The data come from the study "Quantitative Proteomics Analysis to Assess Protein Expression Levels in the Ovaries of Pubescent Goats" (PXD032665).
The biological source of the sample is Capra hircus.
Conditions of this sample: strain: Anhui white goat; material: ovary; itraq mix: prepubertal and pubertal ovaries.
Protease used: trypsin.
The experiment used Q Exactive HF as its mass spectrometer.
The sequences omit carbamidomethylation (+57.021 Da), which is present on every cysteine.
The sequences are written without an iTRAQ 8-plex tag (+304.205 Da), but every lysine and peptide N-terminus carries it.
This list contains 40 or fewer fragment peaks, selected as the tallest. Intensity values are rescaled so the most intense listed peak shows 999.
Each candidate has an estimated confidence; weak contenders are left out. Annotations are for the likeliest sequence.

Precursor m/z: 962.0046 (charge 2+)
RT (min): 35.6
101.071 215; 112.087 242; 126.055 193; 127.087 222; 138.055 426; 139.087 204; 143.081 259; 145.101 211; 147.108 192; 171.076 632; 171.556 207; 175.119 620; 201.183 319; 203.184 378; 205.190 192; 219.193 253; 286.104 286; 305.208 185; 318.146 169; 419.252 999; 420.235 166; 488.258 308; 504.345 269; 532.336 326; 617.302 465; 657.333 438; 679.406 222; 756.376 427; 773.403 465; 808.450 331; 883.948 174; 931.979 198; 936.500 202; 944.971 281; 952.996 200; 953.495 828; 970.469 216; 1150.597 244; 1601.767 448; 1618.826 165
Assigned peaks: 101.071 Imm-Q | 112.087 Imm-R-NH3 | 175.119 y1 | 419.252 b1 | 488.258 y4 | 504.345 a2 | 532.336 b2 | 617.302 y5 | 679.406 b3 | 756.376 y6-NH3 | 773.403 y6 | 808.450 b4 | 936.500 b5 | 952.996 p-H2O^2 | 953.495 p-NH3^2 | 970.469 y8-NH3 | 1150.597 b7
Best candidate: NLFEQVDREQQGR
Confidence: 99%
Mods: only the fixed ones
Formula: C74[13C]7H131N26[15N]O27
Precursor mass error: +1.7 ppm
Matched intensity: 51%
Protein match: Dehydrogenase/reductase 1 (DHRS1, A0A452DXW0)
Residues: 73-85
Protein's organism: Capra hircus